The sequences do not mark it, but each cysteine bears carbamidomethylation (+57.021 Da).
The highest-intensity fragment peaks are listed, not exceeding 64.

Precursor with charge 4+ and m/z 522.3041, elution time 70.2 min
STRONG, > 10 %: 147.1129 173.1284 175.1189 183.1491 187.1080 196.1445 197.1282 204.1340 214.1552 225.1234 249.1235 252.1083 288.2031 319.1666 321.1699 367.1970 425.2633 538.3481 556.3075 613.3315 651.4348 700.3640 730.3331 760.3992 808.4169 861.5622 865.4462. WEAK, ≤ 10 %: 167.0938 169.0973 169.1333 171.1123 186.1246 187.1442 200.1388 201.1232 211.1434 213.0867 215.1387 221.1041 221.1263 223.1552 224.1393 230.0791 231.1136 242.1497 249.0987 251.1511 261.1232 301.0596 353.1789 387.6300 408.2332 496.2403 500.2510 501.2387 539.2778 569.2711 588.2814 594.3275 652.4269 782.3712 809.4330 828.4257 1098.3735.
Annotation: 538.3481 y4; 425.2633 y3; 861.5622 y7; 651.4348 y5; 175.1189 y1; 214.1552 a2; 613.3315 b10^2; 288.2031 y2; 225.1234 b2-NH3; 700.3640 b6-H2O; 500.2510 b4-H2O; 242.1497 b2; 408.2332 y3-NH3; 353.1789 b3-H2O; 828.4257 b7-H2O; 501.2387 b4-NH3; 224.1393 b2-H2O
Best candidate: QIEFSIQHNKPLIIHIR - 90%
Modifications: none; Precursor error: +1.2 ppm; Intensity explained: 35%; Bond coverage: 7 of 16; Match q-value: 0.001; Measured neutral mass: 2085.187 Da; Residues whose order the peaks leave open: Q1-I2, E3-K10, P11-L12

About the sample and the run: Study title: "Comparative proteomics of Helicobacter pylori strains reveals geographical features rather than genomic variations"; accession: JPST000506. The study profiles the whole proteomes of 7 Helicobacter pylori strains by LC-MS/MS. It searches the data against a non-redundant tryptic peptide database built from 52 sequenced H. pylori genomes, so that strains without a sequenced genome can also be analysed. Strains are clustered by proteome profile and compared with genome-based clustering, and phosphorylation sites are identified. Experimental condition: organism: Helicobacter pylori. Digestion: trypsin.